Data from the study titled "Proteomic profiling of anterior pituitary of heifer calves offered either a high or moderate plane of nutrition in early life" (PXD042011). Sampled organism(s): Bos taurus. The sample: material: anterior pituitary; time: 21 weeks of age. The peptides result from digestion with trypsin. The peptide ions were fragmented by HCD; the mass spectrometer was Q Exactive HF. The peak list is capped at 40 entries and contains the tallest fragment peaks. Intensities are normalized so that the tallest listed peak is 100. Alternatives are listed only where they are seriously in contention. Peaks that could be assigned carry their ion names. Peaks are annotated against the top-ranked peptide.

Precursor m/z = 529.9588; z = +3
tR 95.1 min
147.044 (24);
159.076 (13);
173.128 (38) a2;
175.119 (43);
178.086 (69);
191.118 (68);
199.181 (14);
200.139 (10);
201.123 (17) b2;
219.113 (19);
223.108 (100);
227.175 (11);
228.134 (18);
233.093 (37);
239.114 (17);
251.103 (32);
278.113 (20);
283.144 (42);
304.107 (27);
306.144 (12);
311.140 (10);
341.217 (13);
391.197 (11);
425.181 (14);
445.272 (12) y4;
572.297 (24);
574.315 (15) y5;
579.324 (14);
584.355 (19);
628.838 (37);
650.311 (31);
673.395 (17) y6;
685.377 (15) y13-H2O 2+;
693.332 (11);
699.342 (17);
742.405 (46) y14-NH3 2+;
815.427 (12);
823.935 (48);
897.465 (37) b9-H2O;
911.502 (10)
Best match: SIQESIGSIVEALNK, 0.90
Modifications: none
Molecular formula: C68H118N18O25
Monoisotopic mass: 1586.8516 Da
Error: +1.9 ppm
Matched intensity: 19%
Cleavages seen: 4 of 14
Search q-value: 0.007